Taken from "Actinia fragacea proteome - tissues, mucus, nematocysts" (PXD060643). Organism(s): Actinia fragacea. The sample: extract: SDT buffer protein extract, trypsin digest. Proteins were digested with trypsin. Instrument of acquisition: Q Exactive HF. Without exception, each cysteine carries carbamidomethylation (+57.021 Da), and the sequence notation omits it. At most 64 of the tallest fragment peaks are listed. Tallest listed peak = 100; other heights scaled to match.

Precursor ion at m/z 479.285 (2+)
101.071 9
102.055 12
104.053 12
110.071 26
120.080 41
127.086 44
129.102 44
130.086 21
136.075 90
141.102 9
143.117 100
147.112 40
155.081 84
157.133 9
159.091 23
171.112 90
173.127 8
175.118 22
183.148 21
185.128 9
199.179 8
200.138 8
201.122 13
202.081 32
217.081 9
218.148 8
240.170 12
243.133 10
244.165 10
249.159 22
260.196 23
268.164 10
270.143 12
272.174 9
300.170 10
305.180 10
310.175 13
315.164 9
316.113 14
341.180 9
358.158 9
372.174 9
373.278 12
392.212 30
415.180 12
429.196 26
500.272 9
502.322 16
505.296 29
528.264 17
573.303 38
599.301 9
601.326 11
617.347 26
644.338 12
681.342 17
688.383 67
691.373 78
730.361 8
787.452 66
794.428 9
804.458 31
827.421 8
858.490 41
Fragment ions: 147.11 y1 +K, 260.20 y2 +I, 373.28 y3 +L, 502.32 y4 +E, 617.35 y5 +D, 688.38 y6 +A, 787.45 y7 +V, 858.49 y8 +A, 171.11 b2 +VA, 129.10 y1-H2O, 130.09 y1-NH3, 300.17 y5-H2O^2+, 143.12 a2, 316.11 internal ADE, 358.16 internal DEL, 415.18 internal VADE, 429.20 internal ADEL, 102.06 Imm-E
Assignment: VAVADELIK - almost certain, 99%
Modifications: none; Chemical formula: C43H76N10O14; Monoisotopic mass: 956.5542 Da; Backbone bonds with an ion: 8 of 8; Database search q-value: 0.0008; Cleavage: one end was not made by the enzyme; Residues whose order the peaks leave open: none